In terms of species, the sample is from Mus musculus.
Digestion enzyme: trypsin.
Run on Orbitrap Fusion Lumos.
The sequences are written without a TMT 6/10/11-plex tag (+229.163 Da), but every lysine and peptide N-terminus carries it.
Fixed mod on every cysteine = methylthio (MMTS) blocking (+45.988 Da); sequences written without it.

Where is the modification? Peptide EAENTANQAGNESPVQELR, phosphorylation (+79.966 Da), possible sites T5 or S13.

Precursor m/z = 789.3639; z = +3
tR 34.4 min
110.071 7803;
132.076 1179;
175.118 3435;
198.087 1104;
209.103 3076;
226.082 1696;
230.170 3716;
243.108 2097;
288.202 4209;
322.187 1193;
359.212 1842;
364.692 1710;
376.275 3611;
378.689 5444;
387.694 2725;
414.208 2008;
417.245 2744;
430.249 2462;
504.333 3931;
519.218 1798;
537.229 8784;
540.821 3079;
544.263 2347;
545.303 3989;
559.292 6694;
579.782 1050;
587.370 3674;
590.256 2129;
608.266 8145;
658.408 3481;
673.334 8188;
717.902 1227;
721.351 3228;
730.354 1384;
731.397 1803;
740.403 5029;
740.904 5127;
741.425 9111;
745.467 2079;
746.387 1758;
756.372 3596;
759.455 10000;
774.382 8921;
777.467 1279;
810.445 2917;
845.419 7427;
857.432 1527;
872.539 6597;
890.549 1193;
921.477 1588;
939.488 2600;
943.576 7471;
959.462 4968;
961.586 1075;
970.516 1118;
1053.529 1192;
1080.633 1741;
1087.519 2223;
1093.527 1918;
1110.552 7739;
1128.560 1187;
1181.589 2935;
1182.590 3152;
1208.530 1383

The site turns out to be S13: EAENTANQAGNES(ph)PVQELR. The site that agrees with b5 at 774.382, b6 at 845.419 and b7 at 959.462 is S13 and not T5.

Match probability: 99%
Fragment ions: y6 at 741.425, b5 at 774.382, b4 at 673.334, y10-H3PO4 at 1110.552, b6 at 845.419, b3 at 559.292, b7 at 959.462, y2 at 288.202, y4 at 545.303, intact tag at 230.170, b5-H2O at 756.372, y1 at 175.118, y11-H3PO4 isotope at 1182.590, y11-H3PO4 at 1181.589, y7-H3PO4 at 810.445, y3 at 417.245, y8-H3PO4 at 939.488, b2 at 430.249, b8 at 1087.519, internal-AGN at 243.108, b1 at 359.212, a5 at 746.387, y10 at 1208.530, y9-H3PO4 at 1053.529